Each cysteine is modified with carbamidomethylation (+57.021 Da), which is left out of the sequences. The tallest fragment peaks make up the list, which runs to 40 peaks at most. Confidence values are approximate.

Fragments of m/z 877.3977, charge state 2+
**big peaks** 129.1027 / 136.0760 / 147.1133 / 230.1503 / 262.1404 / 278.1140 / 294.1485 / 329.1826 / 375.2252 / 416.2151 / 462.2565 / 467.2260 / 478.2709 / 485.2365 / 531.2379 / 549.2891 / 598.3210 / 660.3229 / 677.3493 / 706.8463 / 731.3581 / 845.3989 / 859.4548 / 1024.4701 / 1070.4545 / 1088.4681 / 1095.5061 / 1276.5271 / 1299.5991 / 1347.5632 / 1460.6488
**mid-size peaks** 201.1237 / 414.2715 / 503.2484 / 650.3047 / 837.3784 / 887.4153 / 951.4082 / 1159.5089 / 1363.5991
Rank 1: YNIGFAHNDEDAIM(+15.99)K, probability 0.99
Monoisotopic mass: 1752.7777 Da; Cleavages seen: 9 of 14; Source protein: Outer membrane protein (PBR_0606, D8DZK0); Protein positions: 303-317; Protein's organism: Segatella baroniae; Order not shown by the fragments: Y1-N2, G4-F5, N8-D11
Interpreted peaks: {"129.1027": "y1-H2O", "136.0760": "immonium Y", "147.1133": "y1", "230.1503": "y2-CH4SO", "278.1140": "b2", "294.1485": "y2", "414.2715": "y4-CH4SO", "478.2709": "y4", "845.3989": "precursor-CH4SO++", "887.4153": "y8-CH4SO", "951.4082": "y8", "1024.4701": "y9-CH4SO", "1070.4545": "y9-H2O", "1088.4681": "y9", "1095.5061": "y10-CH4SO", "1159.5089": "y10", "1276.5271": "b11", "1299.5991": "y12-CH4SO", "1347.5632": "b12", "1363.5991": "y12", "1460.6488": "b13"}

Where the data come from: Species: Segatella baroniae B14. Sample conditions: strain: B14; material: cells; medium: M2-B. The digest was prepared with trypsin. The instrument in this experiment was Q Exactive HF; ions were fragmented by HCD.